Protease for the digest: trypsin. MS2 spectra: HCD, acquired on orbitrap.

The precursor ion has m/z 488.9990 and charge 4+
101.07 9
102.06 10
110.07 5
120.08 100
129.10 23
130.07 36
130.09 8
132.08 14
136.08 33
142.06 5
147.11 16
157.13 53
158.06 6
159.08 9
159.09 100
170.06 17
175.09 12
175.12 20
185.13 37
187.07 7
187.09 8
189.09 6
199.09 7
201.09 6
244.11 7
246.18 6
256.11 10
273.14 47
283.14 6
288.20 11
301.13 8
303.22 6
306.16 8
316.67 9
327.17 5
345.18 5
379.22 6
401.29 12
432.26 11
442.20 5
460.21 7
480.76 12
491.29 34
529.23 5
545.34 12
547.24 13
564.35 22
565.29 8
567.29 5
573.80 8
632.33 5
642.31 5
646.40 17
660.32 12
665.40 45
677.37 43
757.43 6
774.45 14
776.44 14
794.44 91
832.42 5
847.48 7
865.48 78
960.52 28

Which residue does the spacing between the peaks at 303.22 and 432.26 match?
That is a gap of 129.04, so it matches glutamate (E) (residue mass 129.04).

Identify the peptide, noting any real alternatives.
* TDKDSLFWGEQTIERK | 99%

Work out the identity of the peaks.
imm(Q) (101.07); imm(E) (102.06); imm(F) (120.08); y1-H2O (129.10); y1-NH3 (130.09); y1 (147.11); imm(W) (159.09); a2 (189.09); y2 (303.22); b3-H2O (327.17); b3 (345.18); y6-NH3++ (379.22); y3 (432.26); b4-H2O (442.20); b4 (460.21); y8++ (480.76); b5-H2O (529.23); y4 (545.34); b5 (547.24); y9-NH3++ (565.29); y9++ (573.80); a6 (632.33); b6-H2O (642.31); y5 (646.40); b6 (660.32); y6-NH3 (757.43); y6 (774.45); y8 (960.52)